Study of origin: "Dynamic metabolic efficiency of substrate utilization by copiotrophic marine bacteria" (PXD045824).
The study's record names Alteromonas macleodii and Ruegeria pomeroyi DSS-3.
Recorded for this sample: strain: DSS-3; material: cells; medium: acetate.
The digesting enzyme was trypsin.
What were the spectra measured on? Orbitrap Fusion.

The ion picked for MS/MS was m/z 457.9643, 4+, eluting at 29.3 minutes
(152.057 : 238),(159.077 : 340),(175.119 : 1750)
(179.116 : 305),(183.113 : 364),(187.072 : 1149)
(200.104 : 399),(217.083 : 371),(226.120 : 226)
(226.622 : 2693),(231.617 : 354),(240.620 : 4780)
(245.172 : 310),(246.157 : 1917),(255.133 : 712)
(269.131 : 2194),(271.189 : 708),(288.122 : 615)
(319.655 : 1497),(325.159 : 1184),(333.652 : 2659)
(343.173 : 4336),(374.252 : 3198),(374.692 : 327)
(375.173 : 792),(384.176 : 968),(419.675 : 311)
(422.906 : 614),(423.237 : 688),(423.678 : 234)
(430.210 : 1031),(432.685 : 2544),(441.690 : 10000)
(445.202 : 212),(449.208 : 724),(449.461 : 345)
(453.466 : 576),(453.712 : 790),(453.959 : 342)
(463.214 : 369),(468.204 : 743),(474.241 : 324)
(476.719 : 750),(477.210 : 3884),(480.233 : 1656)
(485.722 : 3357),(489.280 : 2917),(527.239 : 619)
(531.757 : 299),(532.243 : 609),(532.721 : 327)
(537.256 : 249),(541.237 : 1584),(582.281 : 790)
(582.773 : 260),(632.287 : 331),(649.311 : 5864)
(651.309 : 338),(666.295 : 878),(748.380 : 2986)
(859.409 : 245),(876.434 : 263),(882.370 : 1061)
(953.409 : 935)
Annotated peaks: [(159.077, "int. AD-CO"), (175.119, "y1"), (179.116, "y3-NH3++"), (187.072, "int. AD"), (200.104, "int. AQ"), (217.083, "int. TD"), (231.617, "b4-H2O++"), (240.620, "b4++"), (246.157, "y2"), (269.131, "b5++"), (288.122, "int. GET"), (325.159, "y5++"), (333.652, "b6++"), (343.173, "b3"), (374.252, "y3"), (374.692, "y6++"), (375.173, "b7-H2O++"), (384.176, "b7++"), (430.210, "y7-NH3++"), (432.685, "b8-H2O++"), (441.690, "b8++"), (453.466, "parent-H2O++++"), (453.712, "parent-NH3++++"), (453.959, "parent-NH3++++ M+1"), (468.204, "b9-H2O++"), (474.241, "y8++"), (477.210, "b9++"), (480.233, "b4"), (489.280, "y4"), (531.757, "y9++"), (532.721, "b10-NH3++"), (537.256, "b5"), (541.237, "b10++"), (582.281, "y10++"), (632.287, "y5-NH3"), (649.311, "y5"), (666.295, "b6"), (748.380, "y6"), (859.409, "y7-NH3"), (876.434, "y7"), (882.370, "b8"), (953.409, "b9")]
Peptide: RADHGETDAQVC[+57.0215]DKAR
Match probability: 99%
PTMs: carbamidomethylation on C12; Chemical formula: C71H117N27O28S; Theoretical neutral mass: 1827.8282 Da; Mass error: -0.1 ppm; Intensity explained: 81%; Backbone bonds with an ion: 13 of 15; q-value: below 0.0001